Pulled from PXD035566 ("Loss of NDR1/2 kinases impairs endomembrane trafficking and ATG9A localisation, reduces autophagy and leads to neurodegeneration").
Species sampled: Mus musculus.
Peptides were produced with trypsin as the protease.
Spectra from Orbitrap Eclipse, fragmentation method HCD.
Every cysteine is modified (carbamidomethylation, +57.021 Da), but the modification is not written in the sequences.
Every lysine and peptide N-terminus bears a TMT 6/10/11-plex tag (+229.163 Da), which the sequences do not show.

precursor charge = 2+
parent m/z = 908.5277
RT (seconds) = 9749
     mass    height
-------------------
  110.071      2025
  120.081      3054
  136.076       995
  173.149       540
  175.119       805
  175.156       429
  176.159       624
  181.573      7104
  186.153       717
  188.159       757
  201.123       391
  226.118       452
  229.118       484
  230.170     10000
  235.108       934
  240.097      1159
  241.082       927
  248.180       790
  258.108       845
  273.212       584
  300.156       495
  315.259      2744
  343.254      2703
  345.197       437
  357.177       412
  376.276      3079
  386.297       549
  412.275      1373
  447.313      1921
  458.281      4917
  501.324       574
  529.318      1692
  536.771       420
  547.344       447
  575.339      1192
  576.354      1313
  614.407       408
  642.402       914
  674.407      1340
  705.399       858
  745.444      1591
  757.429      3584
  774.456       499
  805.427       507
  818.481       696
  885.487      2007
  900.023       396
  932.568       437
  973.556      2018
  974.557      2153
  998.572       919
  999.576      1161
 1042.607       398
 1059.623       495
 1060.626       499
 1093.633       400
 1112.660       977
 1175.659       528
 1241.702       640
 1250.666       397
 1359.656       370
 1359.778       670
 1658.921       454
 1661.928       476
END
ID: LDALDQLLEEAK [very high]
Mods: only the fixed ones
Chemical formula: C75[13C]8H140N16[15N]2O26
Calculated mass: 1815.0395 Da
Precursor error: +0.7 ppm
Share of listed intensity explained: 48%
Cleavages seen: 11 of 11
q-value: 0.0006
Neutral mass: 1815.041 Da
Fragment matches:
m/z 230.170: cleaved tag
m/z 300.156: internal DAL
m/z 315.259: a1
m/z 343.254: b1
m/z 357.177: internal LDQ
m/z 376.276: y1
m/z 447.313: y2
m/z 458.281: b2
m/z 501.324: a3
m/z 529.318: b3
m/z 576.354: y3
m/z 614.407: a4
m/z 642.402: b4
m/z 705.399: y4
m/z 757.429: b5
m/z 818.481: y5
m/z 885.487: b6
m/z 998.572: b7
m/z 1059.623: y7
m/z 1060.626: y7 iso1